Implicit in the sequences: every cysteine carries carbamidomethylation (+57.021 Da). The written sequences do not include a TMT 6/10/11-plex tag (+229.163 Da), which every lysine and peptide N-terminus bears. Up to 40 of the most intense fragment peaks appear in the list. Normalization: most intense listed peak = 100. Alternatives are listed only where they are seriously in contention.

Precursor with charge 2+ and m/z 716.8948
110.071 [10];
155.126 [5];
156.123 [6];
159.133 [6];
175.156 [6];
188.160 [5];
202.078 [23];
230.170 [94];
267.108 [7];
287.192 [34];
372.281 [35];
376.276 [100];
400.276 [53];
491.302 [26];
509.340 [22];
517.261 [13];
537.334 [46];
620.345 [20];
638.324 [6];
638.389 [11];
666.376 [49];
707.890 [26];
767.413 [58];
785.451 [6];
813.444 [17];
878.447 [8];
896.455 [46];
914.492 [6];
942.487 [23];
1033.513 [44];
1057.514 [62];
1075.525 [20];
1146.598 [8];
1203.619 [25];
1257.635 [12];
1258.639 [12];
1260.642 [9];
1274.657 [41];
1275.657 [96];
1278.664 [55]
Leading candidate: GLHEFEDK
Match confidence: 99%
Modifications: only the fixed ones
Chemical formula: C59[13C]8H103N13[15N]2O19
Calculated mass: 1431.7764 Da
Precursor mass error: -0.9 ppm
Intensity explained: 71%
Cleavages seen: 7 of 7
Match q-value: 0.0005
Measured neutral mass: 1431.775 Da
Stretches of unproven order: none
Peak identities: immonium H = 110.071, whole tag = 230.170, int(HE) = 267.108, b1 = 287.192, a2 = 372.281, y1 = 376.276, b2 = 400.276, y2 = 491.302, a3 = 509.340, y6++ = 517.261, b3 = 537.334, y3 = 620.345, b4 = 666.376, precursor-H2O++ = 707.890, y4 = 767.413, a5 = 785.451, b5 = 813.444, y5-H2O = 878.447, y5 = 896.455, a6 = 914.492, b6 = 942.487, y6 = 1033.513, b7 = 1057.514, y7 = 1146.598

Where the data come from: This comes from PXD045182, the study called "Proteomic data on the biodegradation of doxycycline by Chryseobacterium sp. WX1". In terms of species, the sample is from Chryseobacterium sp. P567. Experimental condition: strain: WX1; material: cells; time: 24 h; medium: doxycycline degradation medium. Peptides were produced with trypsin as the protease. Acquisition: HCD on Orbitrap Exploris 480.